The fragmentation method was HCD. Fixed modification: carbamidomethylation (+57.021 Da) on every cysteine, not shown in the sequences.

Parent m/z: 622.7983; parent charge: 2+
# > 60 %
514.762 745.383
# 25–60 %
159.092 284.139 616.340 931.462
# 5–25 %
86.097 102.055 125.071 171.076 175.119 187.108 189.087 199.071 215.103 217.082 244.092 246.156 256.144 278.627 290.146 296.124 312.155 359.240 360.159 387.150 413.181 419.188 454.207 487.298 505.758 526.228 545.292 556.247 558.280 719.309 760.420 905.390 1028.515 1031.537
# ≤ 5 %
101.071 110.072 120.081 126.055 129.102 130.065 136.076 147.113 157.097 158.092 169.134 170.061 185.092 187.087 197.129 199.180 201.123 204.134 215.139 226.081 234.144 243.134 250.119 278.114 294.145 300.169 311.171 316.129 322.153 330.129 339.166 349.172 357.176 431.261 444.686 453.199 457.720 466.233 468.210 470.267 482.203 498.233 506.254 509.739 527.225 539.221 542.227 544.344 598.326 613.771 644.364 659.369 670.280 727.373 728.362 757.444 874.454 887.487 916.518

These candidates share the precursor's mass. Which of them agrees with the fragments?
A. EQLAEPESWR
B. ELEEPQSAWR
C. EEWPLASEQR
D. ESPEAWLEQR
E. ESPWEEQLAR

E fits best. How many b and y ions does each candidate match? 2 for A, 3 for B, 3 for C, 7 for D and 12 for E.

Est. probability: 99%
Marked peaks: 86.097 is L/I immonium; 101.071 is Q immonium; 102.055 is a1; 157.097 is int SP-CO; 158.092 is y1-NH3; 159.092 is W immonium; 175.119 is y1; 185.092 is int SP; 189.087 is a2; 199.071 is b2-H2O; 217.082 is b2; 246.156 is y2; 256.144 is int PW-CO; 284.139 is int PW; 296.124 is b3-H2O; 316.129 is int WE; 359.240 is y3; 387.150 is int EEQ; 413.181 is int PWE; 457.720 is y7-NH3++; 466.233 is y7++; 470.267 is y4-NH3; 482.203 is b4-H2O; 487.298 is y4; 505.758 is y8-H2O++; 514.762 is y8++; 542.227 is int PWEE; 558.280 is y9++; 598.326 is y5-H2O; 616.340 is y5; 670.280 is int PWEEQ; 727.373 is y6-H2O; 728.362 is y6-NH3; 745.383 is y6; 931.462 is y7; 1028.515 is y8
Further peaks fit a co-eluting peptide: ENLELVPVDSK, charge 2, m/z 621.83; its peaks: 147.113 is y1; 234.144 is y2; 244.092 is b2; 349.172 is y3; 357.176 is b3; 545.292 is y5; 644.364 is y6; 757.444 is y7